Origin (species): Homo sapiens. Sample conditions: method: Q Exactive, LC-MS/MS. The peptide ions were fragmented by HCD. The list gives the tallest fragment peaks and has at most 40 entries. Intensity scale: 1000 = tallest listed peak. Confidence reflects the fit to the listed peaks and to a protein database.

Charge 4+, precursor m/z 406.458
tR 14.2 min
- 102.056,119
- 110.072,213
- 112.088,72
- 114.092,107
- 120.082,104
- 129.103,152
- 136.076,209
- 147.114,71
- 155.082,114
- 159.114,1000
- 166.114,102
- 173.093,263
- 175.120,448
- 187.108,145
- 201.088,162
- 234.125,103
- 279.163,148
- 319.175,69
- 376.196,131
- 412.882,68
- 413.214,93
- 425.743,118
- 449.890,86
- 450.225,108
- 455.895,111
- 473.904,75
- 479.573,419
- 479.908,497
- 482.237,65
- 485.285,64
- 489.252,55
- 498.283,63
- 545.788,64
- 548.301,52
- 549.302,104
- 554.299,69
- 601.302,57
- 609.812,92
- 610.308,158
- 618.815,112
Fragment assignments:
mz,ion
175.120,y1
166.114,y2(2+)
279.163,y4(2+)
425.743,y6(2+)
554.299,y9(2+)
618.815,y10(2+)
412.882,y10(3+)
455.895,y11(3+)
479.573,y12(3+)
187.108,b2
609.812,y10-H2O(2+)
610.308,y10-NH3(2+)
159.114,a2
173.093,AE-CO internal
201.088,AE internal
102.056,Imm-E
110.072,Imm-H
112.088,Imm-R-NH3
413.214,y10(3+)+i
479.908,y12(3+)+i
Leading candidate: SVAEEAADRHPERR
Conf.: 99%
Calculated mass: 1621.7921 Da | Intensity explained: 70% | Bond coverage: 8 of 13 | Taxon: Homo sapiens